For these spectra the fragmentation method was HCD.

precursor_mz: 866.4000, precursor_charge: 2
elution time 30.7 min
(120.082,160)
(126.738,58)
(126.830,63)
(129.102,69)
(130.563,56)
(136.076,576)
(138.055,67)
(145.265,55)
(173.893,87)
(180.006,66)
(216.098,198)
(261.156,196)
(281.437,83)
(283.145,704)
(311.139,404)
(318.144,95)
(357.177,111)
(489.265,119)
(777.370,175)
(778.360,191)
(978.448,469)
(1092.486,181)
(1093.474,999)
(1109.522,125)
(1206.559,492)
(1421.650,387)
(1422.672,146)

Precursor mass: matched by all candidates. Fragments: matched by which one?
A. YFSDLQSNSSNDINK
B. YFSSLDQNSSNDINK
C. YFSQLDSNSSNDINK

The answer is C. Ion types: b and y; matched: 6 for A, 5 for B and 8 for C.

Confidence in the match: very high, 99%
Fragment matches: 120.082 = immonium F, 129.102 = y1-H2O, 136.076 = immonium Y, 216.098 = SQ internal, 261.156 = y2, 283.145 = a2, 311.139 = b2, 357.177 = QLD internal, 489.265 = y4, 777.370 = y7, 978.448 = y9, 1093.474 = y10, 1206.559 = y11, 1421.650 = y13